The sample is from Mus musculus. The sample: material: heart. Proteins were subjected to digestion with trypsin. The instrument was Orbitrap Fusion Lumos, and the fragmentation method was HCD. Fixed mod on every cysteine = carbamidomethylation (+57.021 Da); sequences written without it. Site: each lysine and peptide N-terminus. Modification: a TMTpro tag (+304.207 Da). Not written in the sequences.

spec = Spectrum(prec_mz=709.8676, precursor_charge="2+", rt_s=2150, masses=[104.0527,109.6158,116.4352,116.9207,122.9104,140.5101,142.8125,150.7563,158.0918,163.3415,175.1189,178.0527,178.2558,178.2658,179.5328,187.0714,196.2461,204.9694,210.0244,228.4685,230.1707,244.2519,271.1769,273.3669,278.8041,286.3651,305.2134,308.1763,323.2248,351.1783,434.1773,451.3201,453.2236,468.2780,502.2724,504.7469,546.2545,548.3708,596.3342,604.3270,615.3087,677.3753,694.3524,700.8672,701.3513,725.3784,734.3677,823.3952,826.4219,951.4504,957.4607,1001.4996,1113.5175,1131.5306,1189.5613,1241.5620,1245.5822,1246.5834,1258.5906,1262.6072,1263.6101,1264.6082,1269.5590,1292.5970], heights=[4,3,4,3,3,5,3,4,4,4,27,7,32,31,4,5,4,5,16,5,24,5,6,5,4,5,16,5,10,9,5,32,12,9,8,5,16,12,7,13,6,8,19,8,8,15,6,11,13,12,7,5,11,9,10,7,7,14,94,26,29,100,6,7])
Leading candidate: YQETMSSIR (0.99)
Molecular formula: C54[13C]7H100N14[15N]2O20S; Calculated monoisotopic mass: 1417.7196 Da; Precursor mass error: +0.7 ppm; Share of listed intensity explained: 23%; Bonds covered: 7 of 8; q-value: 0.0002; Measured neutral mass: 1417.721 Da; Stretches of unproven order: none
Fragment annotation:
M immonium: 104.0527
y1-NH3: 158.0918
y1: 175.1189
y2-NH3: 271.1769
cleaved tag: 305.2134
b1: 468.2780
b2: 596.3342
y6: 694.3524
precursor-H2O^2: 700.8672
precursor-NH3^2: 701.3513
b3: 725.3784
y7: 823.3952
b4: 826.4219
y8: 951.4504
b5: 957.4607
b7-H2O: 1113.5175
b7: 1131.5306